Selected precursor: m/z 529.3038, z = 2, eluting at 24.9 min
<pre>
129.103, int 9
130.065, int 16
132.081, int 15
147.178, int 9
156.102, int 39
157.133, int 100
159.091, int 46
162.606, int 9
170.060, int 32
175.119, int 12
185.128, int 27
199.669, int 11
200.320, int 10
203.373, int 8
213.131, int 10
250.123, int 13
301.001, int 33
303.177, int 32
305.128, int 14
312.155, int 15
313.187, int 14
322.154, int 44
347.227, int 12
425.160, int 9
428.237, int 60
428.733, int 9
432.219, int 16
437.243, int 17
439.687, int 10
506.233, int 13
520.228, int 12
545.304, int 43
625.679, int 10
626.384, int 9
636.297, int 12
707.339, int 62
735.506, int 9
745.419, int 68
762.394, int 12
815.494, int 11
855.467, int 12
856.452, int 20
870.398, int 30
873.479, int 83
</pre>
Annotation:
y1 175.119
y2 303.177
y3 432.219
y4 545.304
y5 745.419
y6 873.479
y6++ 437.243
b2 185.128
b3 313.187
b5 626.384
y6-H2O 855.467
y6-NH3 856.452
y6-H2O++ 428.237
y6-NH3++ 428.733
a2 157.133
Putative peptide: AIQK(lac)LEQR
Est. probability: 90%
Elemental formula: C45H80N14O15
Bond coverage: 6 of 7
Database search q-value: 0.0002
Stretches of unproven order: A1-I2

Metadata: Sample: Frankliniella sp. BIOUG14947-G11. The sample: material: whole insect; extract: anti-lactyllysine immunoaffinity enrichment. Protease for the digest: trypsin. The fragmentation method was HCD, and the measurements were made on Q Exactive HF.